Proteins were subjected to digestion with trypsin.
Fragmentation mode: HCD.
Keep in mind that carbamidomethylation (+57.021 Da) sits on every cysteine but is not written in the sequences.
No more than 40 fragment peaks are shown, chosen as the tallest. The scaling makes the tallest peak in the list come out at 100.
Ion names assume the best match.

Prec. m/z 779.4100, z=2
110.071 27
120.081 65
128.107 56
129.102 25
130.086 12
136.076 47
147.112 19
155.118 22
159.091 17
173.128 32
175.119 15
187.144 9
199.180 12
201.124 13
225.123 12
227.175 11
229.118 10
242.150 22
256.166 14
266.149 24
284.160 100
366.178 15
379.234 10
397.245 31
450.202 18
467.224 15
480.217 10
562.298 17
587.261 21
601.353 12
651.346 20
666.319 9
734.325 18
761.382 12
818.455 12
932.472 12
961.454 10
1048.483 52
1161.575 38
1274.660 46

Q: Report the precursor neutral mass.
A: With 1.00728 as the proton mass, (m/z − 1.00728) × 2 = 1556.805 Da.

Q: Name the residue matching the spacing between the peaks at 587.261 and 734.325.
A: Difference 147.064, in line with phenylalanine (F) (residue mass 147.068).

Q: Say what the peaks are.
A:
mz,ion
110.071,imm H
120.081,imm F
128.107,a1
129.102,y1-H2O
130.086,y1-NH3
147.112,y1
173.128,internal LS-CO
199.180,internal LL-CO
201.124,internal LS
227.175,internal LL
242.150,internal QL
256.166,a2
266.149,b2-H2O
284.160,b2
379.234,b3-H2O
397.245,b3
450.202,y4
587.261,y5
734.325,y6
961.454,y8
1048.483,y9
1161.575,y10
1274.660,y11

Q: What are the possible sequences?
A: [Acetyl]-LQLLSNLFHGMDK
Chance of being right: 0.99

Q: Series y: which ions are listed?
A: y1, y4, y5, y6, y8, y9, y10 and y11.

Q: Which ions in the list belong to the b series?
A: b2 and b3.

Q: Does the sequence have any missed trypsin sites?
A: No, none.

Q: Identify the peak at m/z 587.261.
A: You are looking at y5 at m/z 587.261, which corresponds to the last 5 residues (HGMDK), charge 1+.